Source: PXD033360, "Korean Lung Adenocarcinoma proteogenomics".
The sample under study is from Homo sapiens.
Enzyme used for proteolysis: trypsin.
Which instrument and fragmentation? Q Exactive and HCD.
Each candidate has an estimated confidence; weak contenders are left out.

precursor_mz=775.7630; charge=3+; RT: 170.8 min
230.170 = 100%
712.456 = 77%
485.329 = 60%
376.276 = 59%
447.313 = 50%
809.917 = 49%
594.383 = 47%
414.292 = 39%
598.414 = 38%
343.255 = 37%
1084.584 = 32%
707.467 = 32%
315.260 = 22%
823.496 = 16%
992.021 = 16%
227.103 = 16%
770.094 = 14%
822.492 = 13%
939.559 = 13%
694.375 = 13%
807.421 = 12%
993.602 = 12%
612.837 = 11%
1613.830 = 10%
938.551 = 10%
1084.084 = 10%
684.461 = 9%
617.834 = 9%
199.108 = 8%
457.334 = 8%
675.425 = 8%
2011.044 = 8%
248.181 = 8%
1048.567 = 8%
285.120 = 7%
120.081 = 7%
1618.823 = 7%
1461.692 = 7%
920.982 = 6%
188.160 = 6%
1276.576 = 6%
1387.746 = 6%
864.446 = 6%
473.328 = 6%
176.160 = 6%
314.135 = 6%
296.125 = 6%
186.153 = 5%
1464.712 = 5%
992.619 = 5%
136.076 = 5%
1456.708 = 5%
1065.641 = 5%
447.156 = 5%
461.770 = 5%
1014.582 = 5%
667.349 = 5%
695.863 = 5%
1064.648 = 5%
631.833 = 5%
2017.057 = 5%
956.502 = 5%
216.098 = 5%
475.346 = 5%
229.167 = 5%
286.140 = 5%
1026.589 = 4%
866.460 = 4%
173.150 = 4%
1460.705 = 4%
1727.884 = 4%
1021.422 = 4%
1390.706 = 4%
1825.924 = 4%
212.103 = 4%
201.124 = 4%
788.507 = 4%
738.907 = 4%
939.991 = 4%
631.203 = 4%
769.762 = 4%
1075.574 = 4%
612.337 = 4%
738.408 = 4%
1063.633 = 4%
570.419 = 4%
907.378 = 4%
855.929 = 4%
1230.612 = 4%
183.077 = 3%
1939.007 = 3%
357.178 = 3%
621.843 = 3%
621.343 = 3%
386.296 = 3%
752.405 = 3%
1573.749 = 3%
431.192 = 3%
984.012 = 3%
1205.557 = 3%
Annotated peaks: no assignments
Candidate sequences: unknown
Measured neutral mass: 2324.267 Da